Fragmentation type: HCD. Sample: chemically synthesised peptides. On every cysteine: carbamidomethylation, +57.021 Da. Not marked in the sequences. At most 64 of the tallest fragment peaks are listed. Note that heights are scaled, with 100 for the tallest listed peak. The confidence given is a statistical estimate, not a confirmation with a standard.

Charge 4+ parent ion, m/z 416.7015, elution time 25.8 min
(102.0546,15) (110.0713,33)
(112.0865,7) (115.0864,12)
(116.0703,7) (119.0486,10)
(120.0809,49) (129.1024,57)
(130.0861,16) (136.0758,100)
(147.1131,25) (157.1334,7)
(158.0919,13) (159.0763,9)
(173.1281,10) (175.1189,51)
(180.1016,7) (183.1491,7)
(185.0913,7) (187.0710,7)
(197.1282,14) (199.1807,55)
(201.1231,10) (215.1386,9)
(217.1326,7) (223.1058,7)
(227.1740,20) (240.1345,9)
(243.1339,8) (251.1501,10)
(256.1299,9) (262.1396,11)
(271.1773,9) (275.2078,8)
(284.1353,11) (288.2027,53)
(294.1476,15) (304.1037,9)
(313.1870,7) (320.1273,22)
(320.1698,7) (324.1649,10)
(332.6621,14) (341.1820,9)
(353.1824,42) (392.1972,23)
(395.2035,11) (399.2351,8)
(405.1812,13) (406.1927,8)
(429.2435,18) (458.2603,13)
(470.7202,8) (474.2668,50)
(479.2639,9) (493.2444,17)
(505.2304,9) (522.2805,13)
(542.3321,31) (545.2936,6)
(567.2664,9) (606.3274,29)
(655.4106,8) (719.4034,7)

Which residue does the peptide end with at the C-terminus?
It is arginine (R).

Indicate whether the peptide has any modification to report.
No modifications to list.

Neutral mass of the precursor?
That works out to 1662.777 Da: (m/z − 1.00728) × 4.

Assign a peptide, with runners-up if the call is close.
GSHREPFESYGELR
Conf.: firm

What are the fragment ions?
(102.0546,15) [immonium E] (110.0713,33) [immonium H]
(112.0865,7) [immonium R-NH3] (115.0864,12) [unknown]
(116.0703,7) [unknown] (119.0486,10) [unknown]
(120.0809,49) [immonium F] (129.1024,57) [unknown]
(130.0861,16) [unknown] (136.0758,100) [immonium Y]
(147.1131,25) [unknown] (157.1334,7) [unknown]
(158.0919,13) [y_1-NH3] (159.0763,9) [unknown]
(173.1281,10) [unknown] (175.1189,51) [y_1]
(180.1016,7) [unknown] (183.1491,7) [unknown]
(185.0913,7) [unknown] (187.0710,7) [unknown]
(197.1282,14) [unknown] (199.1807,55) [unknown]
(201.1231,10) [unknown] (215.1386,9) [unknown]
(217.1326,7) [unknown] (223.1058,7) [unknown]
(227.1740,20) [unknown] (240.1345,9) [unknown]
(243.1339,8) [unknown] (251.1501,10) [unknown]
(256.1299,9) [unknown] (262.1396,11) [unknown]
(271.1773,9) [y_2-NH3] (275.2078,8) [unknown]
(284.1353,11) [b_5++] (288.2027,53) [y_2]
(294.1476,15) [unknown] (304.1037,9) [unknown]
(313.1870,7) [unknown] (320.1273,22) [unknown]
(320.1698,7) [unknown] (324.1649,10) [unknown]
(332.6621,14) [b_6++] (341.1820,9) [unknown]
(353.1824,42) [unknown] (392.1972,23) [unknown]
(395.2035,11) [unknown] (399.2351,8) [y_3-H2O]
(405.1812,13) [unknown] (406.1927,8) [b_7++]
(429.2435,18) [unknown] (458.2603,13) [unknown]
(470.7202,8) [b_8++] (474.2668,50) [y_4]
(479.2639,9) [unknown] (493.2444,17) [unknown]
(505.2304,9) [b_9-H2O++] (522.2805,13) [unknown]
(542.3321,31) [unknown] (545.2936,6) [unknown]
(567.2664,9) [b_5] (606.3274,29) [unknown]
(655.4106,8) [unknown] (719.4034,7) [unknown]

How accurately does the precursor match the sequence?
A theoretical m/z of 416.7010 puts the error at +1.1 ppm.

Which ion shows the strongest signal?
The ion at m/z 136.0758 is immonium Y, corresponding to the immonium ion of tyrosine.

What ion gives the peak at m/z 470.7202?
The peak at m/z 470.7202 is b_8++: the first 8 residues (GSHREPFE), charge 2+.